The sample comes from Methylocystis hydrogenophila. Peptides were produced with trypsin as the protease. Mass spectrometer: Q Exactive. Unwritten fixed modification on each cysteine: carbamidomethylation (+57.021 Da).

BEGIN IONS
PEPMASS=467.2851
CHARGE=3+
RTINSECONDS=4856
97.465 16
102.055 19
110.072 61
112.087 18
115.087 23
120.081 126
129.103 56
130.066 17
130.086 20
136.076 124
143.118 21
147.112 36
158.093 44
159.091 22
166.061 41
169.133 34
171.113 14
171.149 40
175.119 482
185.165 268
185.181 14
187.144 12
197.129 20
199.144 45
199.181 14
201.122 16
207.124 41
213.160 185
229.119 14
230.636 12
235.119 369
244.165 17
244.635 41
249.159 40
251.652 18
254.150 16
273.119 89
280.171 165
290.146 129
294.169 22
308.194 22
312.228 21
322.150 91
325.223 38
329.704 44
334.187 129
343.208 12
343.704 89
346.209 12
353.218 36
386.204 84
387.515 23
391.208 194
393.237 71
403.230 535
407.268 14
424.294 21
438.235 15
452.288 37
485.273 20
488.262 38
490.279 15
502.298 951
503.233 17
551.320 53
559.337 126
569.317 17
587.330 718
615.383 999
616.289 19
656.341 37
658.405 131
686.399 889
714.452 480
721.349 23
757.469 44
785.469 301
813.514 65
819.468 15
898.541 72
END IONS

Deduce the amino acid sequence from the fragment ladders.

At charge 3+, a precursor m/z of 467.2851 gives a neutral mass of 1398.833 Da.

y fragments, read from the C-terminus, starting with one water and one proton (19.018):
y1 175.119: +156.101 = R
y2 290.146: +115.027 = D
y3 403.230: +113.084 = L/I
y4 502.298: +99.068 = V
y5 615.383: +113.085 = L/I
y6 714.452: +99.069 = V
y7 813.514: +99.062 = V
Mass difference, last y ion to MH+: 586.33 = residues not identified by this step

b ladder, read from the N-terminal end, beginning with a proton (1.007):
b2 235.119: +234.112 = a mass that would fit A + Y, or F + S, or H + P
b3 334.187: +99.068 = V
b4 391.208: +57.021 = G
b5 488.262: +97.054 = P
b6 587.330: +99.068 = V
b7 686.399: +99.069 = V
b8 785.469: +99.070 = V

Reading, N- to C-terminus: <gap 234.112>VGPVVVLVLDR (unresolved stretches are given as masses). L is written for L/I.

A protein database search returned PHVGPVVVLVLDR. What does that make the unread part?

PH weighs 234.112, for the gap of 234.112.
The whole peptide comes to 1398.835 Da, against 1398.833 measured.

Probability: 99%
Matched peaks: {"y5": 615.383, "y4": 502.298, "b7": 686.399, "b6": 587.330, "y3": 403.230, "y1": 175.119, "y6": 714.452, "b2": 235.119, "b8": 785.469, "int. VL-28": 185.165, "b4": 391.208, "int. VL": 213.160, "a7": 658.405, "y2": 290.146, "b3": 334.187, "a6": 559.337, "y2-17": 273.119, "b7^2": 343.704, "y3-17": 386.204, "b8^2": 393.237, "y7": 813.514, "Imm-H": 110.072, "int. VV": 199.144, "y1-17": 158.093, "a8": 757.469, "b5^2": 244.635, "a2": 207.124, "int. VV-28": 171.149, "b5": 488.262, "int. VGPV": 353.218, "int. PV-28": 169.133, "b6^2": 294.169, "y5^2": 308.194, "int. VVL": 312.228, "int. PV": 197.129, "y4-17": 485.273, "y4^2": 251.652, "Imm-R-17": 112.087, "b6-18": 569.317, "int. VGP": 254.150, "int. LD-28": 201.122, "int. LD": 229.119, "y7^2": 407.268}